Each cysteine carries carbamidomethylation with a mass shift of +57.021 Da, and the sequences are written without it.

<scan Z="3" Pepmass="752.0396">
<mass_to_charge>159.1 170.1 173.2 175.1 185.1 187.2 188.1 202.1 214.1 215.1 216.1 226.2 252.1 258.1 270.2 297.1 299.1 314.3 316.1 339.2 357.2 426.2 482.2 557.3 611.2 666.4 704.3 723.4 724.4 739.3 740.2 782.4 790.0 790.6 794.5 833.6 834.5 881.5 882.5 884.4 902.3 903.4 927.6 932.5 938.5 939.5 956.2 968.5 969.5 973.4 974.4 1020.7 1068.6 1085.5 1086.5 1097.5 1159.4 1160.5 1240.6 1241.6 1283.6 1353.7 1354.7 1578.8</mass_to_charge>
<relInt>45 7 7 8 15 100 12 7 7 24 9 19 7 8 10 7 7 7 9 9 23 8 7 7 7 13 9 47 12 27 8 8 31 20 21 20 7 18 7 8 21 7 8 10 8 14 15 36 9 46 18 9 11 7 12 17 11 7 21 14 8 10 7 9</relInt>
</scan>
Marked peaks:
| m/z | ion |
|---|---|
| 270.2 | y2 +DK[Label:13C(6)15N(2)] |
| 357.2 | y3 +S |
| 557.3 | y5 +SI |
| 704.3 | y6 +F |
| 932.5 | y8 +VE |
| 1068.6 | y9 +K[Label:13C(6)15N(2)] |
| 1240.6 | y11 +GD |
| 1353.7 | y12 +I |
| 1578.8 | y14 +PQ |
| 790.0 | y14^2+ |
| 927.6 | y17^2+ +STS |
| 956.2 | y18^2+ +G |
| 1020.7 | y19^2+ +E |
| 215.1 | b2 +DV |
| 252.1 | y2-18 |
| 187.2 | a2 |
| 316.1 | a3 |
| 833.6 | y15^2+ or y7 |
| 1241.6 | y11 iso1 |
| 1354.7 | y12 iso1 |
Peptide: DVEGSTSPQIGDK[Label:13C(6)15N(2)]VEFSISDK[Label:13C(6)15N(2)] - 0.99
Molecular formula: C83[13C]12H152N20[15N]4O38; Calculated mass: 2253.0983 Da; Mass error: -0.6 ppm; Cleavages seen: 12 of 20; Protein match: Cold shock domain-containing protein E1 (CSDE1, O75534); Protein positions: 476-496; Stretches of unproven order: D1-V2, S5-S7, P8-Q9, G11-D12, V14-E15, S17-I18, D20-K21

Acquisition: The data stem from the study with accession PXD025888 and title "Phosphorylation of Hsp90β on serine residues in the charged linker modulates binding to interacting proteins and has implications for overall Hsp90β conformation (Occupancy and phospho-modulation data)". Sample source (organism): Homo sapiens. MS/MS acquired on Orbitrap Fusion. Fragment masses are of low resolution, good to about 0.5 m/z.